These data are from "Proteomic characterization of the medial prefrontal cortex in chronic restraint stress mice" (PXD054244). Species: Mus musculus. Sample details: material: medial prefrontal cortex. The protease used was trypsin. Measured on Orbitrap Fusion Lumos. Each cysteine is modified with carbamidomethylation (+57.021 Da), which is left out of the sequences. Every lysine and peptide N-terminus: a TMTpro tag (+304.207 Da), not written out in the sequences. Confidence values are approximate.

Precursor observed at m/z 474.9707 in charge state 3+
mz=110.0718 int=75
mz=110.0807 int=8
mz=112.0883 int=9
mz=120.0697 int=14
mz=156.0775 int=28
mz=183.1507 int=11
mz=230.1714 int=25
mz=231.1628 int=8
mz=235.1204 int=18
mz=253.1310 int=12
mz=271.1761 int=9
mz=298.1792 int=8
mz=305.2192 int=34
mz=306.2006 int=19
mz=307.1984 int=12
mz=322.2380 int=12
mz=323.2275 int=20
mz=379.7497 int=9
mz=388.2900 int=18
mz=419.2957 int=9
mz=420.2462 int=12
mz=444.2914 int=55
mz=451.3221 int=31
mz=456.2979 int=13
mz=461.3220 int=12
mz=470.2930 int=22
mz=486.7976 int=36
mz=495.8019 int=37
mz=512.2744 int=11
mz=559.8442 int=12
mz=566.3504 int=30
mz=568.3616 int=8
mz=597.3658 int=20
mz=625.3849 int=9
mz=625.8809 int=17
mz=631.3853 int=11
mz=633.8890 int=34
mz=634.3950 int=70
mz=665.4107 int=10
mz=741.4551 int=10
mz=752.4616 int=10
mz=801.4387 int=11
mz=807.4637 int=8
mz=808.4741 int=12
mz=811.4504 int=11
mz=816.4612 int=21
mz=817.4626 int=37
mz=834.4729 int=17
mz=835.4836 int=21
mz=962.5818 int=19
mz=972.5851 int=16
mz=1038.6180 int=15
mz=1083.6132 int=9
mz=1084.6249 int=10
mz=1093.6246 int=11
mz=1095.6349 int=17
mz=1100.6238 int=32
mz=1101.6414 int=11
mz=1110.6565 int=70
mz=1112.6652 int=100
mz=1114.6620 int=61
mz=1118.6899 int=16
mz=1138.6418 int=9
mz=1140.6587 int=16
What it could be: {"RPLSVDK": "90%"}
Chemical formula: C51[13C]14H113N13[15N]4O17
Bond coverage: 5 of 6
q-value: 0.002
Organism: Mus musculus
Assigned peaks:
112.09: imm. R-NH3
231.16: b1++
271.18: b2-NH3++
379.75: b4++
451.32: y1+
461.32: b1+
486.80: b6++
566.35: y2+
665.41: y3+
741.46: b4-NH3+
752.46: y4+
962.58: y6+
972.59: b6+